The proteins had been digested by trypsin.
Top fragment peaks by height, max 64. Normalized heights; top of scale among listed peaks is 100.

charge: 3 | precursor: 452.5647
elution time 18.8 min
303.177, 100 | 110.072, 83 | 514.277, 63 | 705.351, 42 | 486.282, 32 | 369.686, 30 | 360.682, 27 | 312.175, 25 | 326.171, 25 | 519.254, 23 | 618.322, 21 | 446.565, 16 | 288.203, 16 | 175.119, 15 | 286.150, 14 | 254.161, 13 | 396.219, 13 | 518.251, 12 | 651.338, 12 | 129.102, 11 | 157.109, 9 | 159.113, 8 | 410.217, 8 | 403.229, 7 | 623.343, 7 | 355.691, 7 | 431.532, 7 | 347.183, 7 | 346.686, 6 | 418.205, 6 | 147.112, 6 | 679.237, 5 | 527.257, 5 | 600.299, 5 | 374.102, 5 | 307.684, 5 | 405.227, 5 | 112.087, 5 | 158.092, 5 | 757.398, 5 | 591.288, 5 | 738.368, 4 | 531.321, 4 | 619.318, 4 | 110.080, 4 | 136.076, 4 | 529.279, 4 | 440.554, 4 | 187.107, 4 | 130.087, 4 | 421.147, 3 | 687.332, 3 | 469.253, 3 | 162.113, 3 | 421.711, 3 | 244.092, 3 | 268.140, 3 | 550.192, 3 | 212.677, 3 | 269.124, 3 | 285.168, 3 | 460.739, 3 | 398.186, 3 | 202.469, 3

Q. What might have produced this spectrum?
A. RPPYHSVTDQR
Chance of being right: 99%

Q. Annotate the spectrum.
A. imm. H at 110.072 | imm. R-17 at 112.087 | imm. Y at 136.076 | y1-18 at 157.109 | y1-17 at 158.092 | internal SV-28 at 159.113 | y1 at 175.119 | internal SV at 187.107 | internal DQ at 244.092 | b2 at 254.161 | y2-18 at 285.168 | y2-17 at 286.150 | y2 at 303.177 | b5^2+ at 326.171 | b6-18^2+ at 360.682 | b6^2+ at 369.686 | b7-18^2+ at 410.217 | y3 at 418.205 | y7^2+ at 421.711 | prec-18^3+ at 446.565 | b8-18^2+ at 460.739 | a4 at 486.282 | b4 at 514.277 | b9-18^2+ at 518.251 | y4 at 519.254 | b9^2+ at 527.257 | b10^2+ at 591.288 | y10^2+ at 600.299 | y5 at 618.322 | a5 at 623.343 | b5 at 651.338 | y6-18 at 687.332 | y6 at 705.351 | b6 at 738.368

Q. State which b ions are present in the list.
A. b2, b4, b5, b6, b9 and b10.

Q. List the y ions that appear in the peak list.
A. y1, y2, y3, y4, y5, y6, y7 and y10.

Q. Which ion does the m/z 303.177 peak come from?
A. At m/z 303.177: y2, corresponding to the last 2 residues (QR), charge 1+.